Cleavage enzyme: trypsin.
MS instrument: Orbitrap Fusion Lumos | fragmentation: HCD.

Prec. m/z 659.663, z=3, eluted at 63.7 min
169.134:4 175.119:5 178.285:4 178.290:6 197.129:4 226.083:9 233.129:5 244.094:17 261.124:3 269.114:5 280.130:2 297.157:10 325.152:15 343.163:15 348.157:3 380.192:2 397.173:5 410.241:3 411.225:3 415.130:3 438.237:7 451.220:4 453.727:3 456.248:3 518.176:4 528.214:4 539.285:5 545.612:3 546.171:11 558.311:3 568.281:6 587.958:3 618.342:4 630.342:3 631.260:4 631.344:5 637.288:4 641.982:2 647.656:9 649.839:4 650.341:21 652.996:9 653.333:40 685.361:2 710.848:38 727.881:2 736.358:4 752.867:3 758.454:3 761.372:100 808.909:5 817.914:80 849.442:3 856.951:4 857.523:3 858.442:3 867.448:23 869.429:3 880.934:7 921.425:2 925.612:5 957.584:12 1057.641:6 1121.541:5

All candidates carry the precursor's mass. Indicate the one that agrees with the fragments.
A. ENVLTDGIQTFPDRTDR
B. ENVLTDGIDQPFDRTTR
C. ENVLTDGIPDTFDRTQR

Option A: ENVLTDGIQTFPDRTDR.

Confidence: near certain
Marked peaks: y1 (175.119) | b2-H2O (226.083) | b2 (244.094) | b3-H2O (325.152) | b3 (343.163) | y6^2 (380.192) | b4-H2O (438.237) | y7^2 (453.727) | b4 (456.248) | b5-H2O (539.285) | y14^3 (545.612) | y9^2 (568.281) | y11^2 (653.333) | y12^2 (710.848) | y13^2 (761.372) | y14-H2O^2 (808.909) | y14^2 (817.914) | y15-H2O^2 (858.442) | y15^2 (867.448)